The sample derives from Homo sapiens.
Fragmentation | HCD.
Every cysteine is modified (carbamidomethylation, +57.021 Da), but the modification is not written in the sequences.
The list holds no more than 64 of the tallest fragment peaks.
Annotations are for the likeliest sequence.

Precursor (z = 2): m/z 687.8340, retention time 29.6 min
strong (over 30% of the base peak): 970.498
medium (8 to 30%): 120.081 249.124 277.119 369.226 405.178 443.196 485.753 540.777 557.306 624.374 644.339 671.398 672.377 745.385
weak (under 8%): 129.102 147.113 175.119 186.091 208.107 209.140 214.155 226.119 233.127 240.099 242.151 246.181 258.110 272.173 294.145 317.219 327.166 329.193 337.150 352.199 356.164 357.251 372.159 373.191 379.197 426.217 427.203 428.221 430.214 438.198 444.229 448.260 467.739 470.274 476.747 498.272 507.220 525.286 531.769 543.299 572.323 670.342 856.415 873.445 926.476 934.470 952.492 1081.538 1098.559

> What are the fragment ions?
y(1) +R 175.119, y(2) +P 272.173, y(3) +P 369.226, y(4) +T 470.274, y(5) +S 557.306, y(6) +S 644.339, y(7) +T 745.385, y(8) +Q 873.445, y(9) +P 970.498, y(9) 2+ 485.753, y(10) +Q 1098.559, b(2) +FE 277.119, b(3) +Q 405.178, y(3)-NH3 352.199, y(8)-NH3 856.415, y(8)-H2O 2+ 428.221, y(9)-H2O 952.492, y(9)-H2O 2+ 476.747, y(10)-NH3 1081.538, y(10)-H2O 2+ 540.777, a(2) 249.124, QP internal 226.119, EQ-H2O internal 240.099, EQ internal 258.110, PQT internal 327.166, immonium F 120.081

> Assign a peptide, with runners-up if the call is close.
FEQPQTSSTPPR
Estimated confidence: 99%

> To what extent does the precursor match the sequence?
Calculated m/z: 687.8360; error: -3.0 ppm.

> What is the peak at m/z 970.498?
m/z: 970.498 | Ion: y(9) | Description: the last 9 residues (PQTSSTPPR), charge 1+

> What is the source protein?
Dual specificity mitogen-activated protein kinase kinase 6 (MAP2K6, P52564), residues 20 to 31.

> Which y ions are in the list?
y1, y2, y3, y4, y5, y6, y7, y8, y9 and y10.